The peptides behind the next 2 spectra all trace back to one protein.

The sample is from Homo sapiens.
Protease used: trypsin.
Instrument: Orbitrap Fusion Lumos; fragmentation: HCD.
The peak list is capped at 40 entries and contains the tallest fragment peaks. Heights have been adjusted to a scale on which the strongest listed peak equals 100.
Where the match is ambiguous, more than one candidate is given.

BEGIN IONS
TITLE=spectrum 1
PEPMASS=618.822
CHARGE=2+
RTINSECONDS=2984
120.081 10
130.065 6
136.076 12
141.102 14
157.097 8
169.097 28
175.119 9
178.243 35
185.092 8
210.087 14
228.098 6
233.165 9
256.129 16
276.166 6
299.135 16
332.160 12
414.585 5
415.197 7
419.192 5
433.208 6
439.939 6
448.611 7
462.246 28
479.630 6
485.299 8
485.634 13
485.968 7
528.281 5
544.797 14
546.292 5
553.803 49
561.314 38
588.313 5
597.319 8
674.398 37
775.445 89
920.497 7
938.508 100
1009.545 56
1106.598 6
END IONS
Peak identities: immonium Y 136.076, internal PA-CO 141.102, internal PA 169.097, y1+ 175.119, b2-H2O+ 210.087, b2+ 228.098, y2+ 276.166, b3+ 299.135, internal PAY 332.160, internal PAYT 433.208, y3+ 462.246, y9-H2O++ 544.797, internal PAYTL 546.292, y9++ 553.803, y4+ 561.314, y5+ 674.398, y6+ 775.445, y7-H2O+ 920.497, y7+ 938.508, y8+ 1009.545, y9+ 1106.598
Call: (+43.01)-SPAYTLVWTR
Probability: 0.90

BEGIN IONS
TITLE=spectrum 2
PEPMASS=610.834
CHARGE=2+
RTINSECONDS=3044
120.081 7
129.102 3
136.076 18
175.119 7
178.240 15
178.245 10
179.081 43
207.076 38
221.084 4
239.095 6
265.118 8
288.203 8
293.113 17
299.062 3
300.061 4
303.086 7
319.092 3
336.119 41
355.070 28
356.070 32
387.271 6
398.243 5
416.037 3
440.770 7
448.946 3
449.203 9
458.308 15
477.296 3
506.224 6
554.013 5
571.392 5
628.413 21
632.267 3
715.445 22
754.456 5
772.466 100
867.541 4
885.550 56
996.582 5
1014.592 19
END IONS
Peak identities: immonium Y 136.076, y1+ 175.119, a1+ 179.081, b1+ 207.076, y2+ 288.203, b2+ 336.119, y3+ 387.271, b3+ 449.203, y4+ 458.308, b4+ 506.224, y5+ 571.392, y6+ 628.413, b6-H2O+ 632.267, y7+ 715.445, y8-H2O+ 754.456, y8+ 772.466, y9-H2O+ 867.541, y9+ 885.550, y10-H2O+ 996.582, y10+ 1014.592
Call: (+43.01)-YELGSGLAVLR
Probability: 0.85

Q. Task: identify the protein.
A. Basement membrane-specific heparan sulfate proteoglycan core protein (HSPG2, P98160).